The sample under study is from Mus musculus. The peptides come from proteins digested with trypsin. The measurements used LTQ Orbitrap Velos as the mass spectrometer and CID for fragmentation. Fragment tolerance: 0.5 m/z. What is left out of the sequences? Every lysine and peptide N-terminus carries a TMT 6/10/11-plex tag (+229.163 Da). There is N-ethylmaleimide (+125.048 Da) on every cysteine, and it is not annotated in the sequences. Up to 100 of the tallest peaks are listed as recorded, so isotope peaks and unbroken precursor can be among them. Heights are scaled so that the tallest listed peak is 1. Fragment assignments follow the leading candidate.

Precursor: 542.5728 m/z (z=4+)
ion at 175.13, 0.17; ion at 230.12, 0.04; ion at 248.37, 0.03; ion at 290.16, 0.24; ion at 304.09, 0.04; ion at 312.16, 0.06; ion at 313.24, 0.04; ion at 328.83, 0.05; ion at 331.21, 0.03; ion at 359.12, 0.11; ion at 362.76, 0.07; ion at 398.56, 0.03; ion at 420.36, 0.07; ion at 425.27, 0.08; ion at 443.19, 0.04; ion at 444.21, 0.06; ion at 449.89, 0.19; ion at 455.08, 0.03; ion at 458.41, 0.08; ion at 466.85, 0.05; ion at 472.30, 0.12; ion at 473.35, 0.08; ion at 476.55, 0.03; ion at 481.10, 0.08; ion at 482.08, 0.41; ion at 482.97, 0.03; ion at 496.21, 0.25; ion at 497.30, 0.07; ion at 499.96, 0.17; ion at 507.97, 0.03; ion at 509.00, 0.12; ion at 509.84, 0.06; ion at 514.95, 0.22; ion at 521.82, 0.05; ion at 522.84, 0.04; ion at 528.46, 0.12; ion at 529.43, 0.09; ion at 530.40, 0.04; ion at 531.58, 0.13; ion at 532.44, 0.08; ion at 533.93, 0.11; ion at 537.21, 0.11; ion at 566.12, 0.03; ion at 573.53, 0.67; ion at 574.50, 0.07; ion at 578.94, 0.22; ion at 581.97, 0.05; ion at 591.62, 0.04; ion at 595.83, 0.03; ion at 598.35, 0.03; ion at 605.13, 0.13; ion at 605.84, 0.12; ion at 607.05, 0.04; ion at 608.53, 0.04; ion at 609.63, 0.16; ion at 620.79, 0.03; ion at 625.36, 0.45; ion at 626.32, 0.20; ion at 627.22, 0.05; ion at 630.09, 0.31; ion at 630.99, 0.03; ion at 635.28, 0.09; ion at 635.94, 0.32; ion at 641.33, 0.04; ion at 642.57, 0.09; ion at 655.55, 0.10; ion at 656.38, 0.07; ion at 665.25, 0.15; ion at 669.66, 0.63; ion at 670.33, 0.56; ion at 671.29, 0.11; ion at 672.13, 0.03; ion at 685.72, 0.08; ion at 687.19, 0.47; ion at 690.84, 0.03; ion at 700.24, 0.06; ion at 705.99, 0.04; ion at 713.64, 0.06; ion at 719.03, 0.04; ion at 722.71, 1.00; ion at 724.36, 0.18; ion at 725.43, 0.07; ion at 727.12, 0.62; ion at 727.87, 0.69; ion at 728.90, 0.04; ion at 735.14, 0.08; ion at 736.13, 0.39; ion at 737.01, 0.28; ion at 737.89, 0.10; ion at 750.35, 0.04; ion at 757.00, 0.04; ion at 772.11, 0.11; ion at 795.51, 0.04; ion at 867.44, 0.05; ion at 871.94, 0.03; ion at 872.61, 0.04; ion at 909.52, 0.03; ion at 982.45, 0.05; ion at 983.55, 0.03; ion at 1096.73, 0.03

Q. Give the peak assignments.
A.
175.13	y1
312.16	y2
425.27	y3
496.21	y4
497.30	y4 M+1
509.00	b6(2+) or y14(3+)
573.53	b7(2+)
625.36	y5
626.32	y5 M+1
630.09	b8(2+)
665.25	b15(3+)
687.19	b9(2+)
705.99	y13(2+)
722.71	b10(2+)
724.36	y6
725.43	y6 M+1
772.11	b11(2+)
795.51	y7
909.52	y8

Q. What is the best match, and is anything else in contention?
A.
- KGLSTAEINAVEAIHR (99%)

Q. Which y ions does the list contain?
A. y1, y2, y3, y4, y5, y6, y7, y8 and y13.

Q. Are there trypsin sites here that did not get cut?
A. 1 altogether: after K1.

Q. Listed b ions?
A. b7, b8, b9, b10, b11 and b15.

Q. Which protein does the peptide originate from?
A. Suppressor of tumorigenicity 7 protein-like (St7l, Q8K4P7), residues 394 to 409.